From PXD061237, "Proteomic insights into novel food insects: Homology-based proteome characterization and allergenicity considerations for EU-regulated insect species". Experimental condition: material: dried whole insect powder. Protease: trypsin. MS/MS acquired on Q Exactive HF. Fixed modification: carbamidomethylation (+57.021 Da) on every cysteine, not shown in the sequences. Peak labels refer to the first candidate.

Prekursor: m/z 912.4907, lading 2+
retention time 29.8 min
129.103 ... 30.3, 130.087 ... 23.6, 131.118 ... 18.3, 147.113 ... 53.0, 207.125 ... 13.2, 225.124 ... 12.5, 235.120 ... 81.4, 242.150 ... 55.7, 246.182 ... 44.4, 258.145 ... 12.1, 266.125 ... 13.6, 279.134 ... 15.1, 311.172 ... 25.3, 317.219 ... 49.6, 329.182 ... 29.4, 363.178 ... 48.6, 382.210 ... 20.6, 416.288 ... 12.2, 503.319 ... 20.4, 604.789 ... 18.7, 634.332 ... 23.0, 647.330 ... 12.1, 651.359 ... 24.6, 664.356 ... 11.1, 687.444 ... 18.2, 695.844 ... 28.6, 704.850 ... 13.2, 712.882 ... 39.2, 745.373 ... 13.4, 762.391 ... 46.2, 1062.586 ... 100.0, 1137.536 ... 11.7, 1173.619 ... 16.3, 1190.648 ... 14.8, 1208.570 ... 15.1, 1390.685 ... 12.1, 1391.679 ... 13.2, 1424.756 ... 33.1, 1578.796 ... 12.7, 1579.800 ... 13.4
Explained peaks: none made
Leading candidate: no confident match
Precursor neutral mass: 1822.967 Da